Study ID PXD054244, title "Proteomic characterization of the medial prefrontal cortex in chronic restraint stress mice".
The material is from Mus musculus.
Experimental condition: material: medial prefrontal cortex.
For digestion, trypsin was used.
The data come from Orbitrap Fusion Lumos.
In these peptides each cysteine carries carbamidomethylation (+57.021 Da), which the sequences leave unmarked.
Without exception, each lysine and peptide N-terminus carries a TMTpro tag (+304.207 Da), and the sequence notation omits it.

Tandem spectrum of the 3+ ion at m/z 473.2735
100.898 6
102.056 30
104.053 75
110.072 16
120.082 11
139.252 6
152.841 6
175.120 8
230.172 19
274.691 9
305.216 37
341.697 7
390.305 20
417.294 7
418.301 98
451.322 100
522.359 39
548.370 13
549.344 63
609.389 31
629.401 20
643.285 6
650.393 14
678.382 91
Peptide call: IMEMSAK
Estimated probability: 99%
Mods: only the fixed ones
Molecular formula: C49[13C]14H110N10[15N]4O17S2
Calculated monoisotopic mass: 1416.7966 Da
Precursor error: +1.5 ppm
Matched intensity: 82%
Protein's organism: Mus musculus
Measured neutral mass: 1416.799 Da
Order taken from the database: none
What each peak is:
m/z 451.322: y1
m/z 522.359: y2
m/z 609.389: y3
m/z 418.301: b1
m/z 549.344: b2
m/z 678.382: b3
m/z 390.305: a1
m/z 650.393: a3
m/z 102.056: imm(E)
m/z 104.053: imm(M)
m/z 305.216: cleaved tag